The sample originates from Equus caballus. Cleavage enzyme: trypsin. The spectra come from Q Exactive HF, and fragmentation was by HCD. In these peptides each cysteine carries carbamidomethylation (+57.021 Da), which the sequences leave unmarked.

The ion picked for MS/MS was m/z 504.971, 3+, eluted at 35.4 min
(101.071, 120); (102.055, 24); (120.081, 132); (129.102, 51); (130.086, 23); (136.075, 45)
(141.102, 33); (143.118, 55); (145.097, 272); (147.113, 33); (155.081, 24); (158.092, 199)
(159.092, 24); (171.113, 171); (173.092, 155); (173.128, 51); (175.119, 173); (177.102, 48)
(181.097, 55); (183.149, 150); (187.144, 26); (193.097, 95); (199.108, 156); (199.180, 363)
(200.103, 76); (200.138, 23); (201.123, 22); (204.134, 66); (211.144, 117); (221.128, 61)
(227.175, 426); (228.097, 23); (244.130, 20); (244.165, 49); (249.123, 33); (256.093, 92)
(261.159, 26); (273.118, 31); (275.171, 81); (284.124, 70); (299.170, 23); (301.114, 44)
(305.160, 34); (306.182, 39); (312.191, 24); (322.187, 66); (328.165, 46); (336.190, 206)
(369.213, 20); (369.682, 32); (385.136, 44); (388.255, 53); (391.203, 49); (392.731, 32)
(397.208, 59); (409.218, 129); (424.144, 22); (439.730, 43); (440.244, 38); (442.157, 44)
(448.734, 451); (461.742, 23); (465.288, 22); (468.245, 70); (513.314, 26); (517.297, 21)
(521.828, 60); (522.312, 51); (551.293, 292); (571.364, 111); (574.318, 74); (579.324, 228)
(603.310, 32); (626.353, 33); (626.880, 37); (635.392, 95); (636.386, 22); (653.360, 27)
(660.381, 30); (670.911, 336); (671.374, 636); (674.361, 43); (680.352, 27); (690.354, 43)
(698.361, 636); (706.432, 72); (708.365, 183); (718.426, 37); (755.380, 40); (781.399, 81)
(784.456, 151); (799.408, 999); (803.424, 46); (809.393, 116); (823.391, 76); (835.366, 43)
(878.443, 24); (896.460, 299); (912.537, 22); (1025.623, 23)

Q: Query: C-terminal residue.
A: Arginine, R.

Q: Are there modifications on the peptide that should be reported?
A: No, none.

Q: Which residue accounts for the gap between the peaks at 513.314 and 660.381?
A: The observed gap, 147.067, agrees with the residue mass of phenylalanine (F), 147.068.

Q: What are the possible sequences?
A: TAAQVLIRFPIQR
Estimated confidence: 99%
Also possible: nothing close

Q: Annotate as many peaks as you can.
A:
175.12: y1
513.31: y4
660.38: y5
465.29: y7^2
521.83: y8^2
571.36: y9^2
635.39: y10^2
670.91: y11^2
706.43: y12^2
173.09: b2
244.13: b3
158.09: y1-NH3
912.54: y7-NH3
1025.62: y8-NH3
626.88: y10-NH3^2
155.08: b2-H2O
145.10: a2
101.07: immonium Q
120.08: immonium F
Apparently also in the isolation window: LPTFTQFR, charge 2, m/z 505.28; its peaks: b2 211.14, b3 312.19, y2 322.19, y4 551.29, y5 698.36, y6 799.41, y7 896.46